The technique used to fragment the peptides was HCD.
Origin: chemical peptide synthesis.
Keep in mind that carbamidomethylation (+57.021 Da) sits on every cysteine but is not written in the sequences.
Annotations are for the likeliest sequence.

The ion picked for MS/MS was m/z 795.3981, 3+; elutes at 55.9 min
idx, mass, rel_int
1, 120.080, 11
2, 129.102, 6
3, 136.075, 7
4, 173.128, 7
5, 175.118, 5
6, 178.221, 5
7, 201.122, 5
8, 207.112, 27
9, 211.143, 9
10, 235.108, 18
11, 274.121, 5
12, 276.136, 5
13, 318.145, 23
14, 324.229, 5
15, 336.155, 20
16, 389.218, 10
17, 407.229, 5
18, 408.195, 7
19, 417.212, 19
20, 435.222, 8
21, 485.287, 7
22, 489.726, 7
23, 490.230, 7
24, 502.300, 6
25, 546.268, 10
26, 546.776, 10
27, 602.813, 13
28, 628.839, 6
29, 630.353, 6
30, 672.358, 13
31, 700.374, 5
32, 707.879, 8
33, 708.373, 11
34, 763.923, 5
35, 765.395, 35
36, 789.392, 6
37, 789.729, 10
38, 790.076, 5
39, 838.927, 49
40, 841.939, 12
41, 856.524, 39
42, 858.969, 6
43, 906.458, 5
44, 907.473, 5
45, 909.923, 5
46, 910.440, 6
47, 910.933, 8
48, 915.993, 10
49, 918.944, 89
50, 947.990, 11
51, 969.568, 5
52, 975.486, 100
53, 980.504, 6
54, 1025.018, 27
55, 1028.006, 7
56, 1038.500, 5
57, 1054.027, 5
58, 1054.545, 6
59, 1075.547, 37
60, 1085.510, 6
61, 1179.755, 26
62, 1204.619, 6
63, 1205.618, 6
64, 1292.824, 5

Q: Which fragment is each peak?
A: 175.118 is y1 +R, 485.287 is y4 +GPR, 969.568 is y9, 628.839 is y12++ +TAD, 672.358 is y13++ +S, 765.395 is y14++ +W, 838.927 is y15++ +F, 918.944 is y16++ +C, 975.486 is y17++ +L, 1025.018 is y18++ +V, 1075.547 is y19++ +T, 235.108 is b2 +SF, 336.155 is b3 +T, 435.222 is b4 +V, 910.440 is y16-NH3++, 318.145 is b3-H2O, 417.212 is b4-H2O, 207.112 is a2, 407.229 is a4, 789.392 is precursor-H2O+++, 789.729 is precursor-NH3+++, 173.128 is internal TV-CO, 201.122 is internal TV, 274.121 is internal LC, 120.080 is imm F

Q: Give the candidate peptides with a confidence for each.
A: SFTVLCFWSTADVLNASGPRR
How sure: 99%

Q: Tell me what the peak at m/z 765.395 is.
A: m/z 765.395 is y14++: the last 14 residues (WSTADVLNASGPRR), charge 2+.

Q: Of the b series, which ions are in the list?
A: b2, b3 and b4.